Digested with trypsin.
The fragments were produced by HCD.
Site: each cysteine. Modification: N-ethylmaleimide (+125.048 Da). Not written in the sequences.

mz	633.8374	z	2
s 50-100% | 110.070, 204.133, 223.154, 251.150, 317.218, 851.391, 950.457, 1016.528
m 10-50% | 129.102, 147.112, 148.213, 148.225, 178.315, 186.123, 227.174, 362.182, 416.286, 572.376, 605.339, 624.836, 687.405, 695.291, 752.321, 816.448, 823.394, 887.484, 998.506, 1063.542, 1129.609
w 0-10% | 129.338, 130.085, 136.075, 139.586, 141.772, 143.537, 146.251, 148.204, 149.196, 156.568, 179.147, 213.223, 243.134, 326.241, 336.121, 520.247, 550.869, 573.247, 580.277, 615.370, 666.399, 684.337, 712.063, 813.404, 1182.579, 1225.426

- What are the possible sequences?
  HLEAEDGVVLGK
Probability: 0.99

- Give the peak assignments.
  110.070: imm H, 129.102: y1-H2O, 130.085: y1-NH3, 147.112: y1, 186.123: y2-H2O, 204.133: y2, 223.154: a2, 243.134: internal LE, 251.150: b2, 317.218: y3, 362.182: b3-H2O, 416.286: y4, 572.376: y6, 580.277: b5, 624.836: prec-H2O^2+, 687.405: y7, 695.291: b6, 752.321: b7, 816.448: y8, 823.394: a8, 851.391: b8, 887.484: y9, 950.457: b9, 998.506: y10-H2O, 1016.528: y10, 1063.542: b10, 1129.609: y11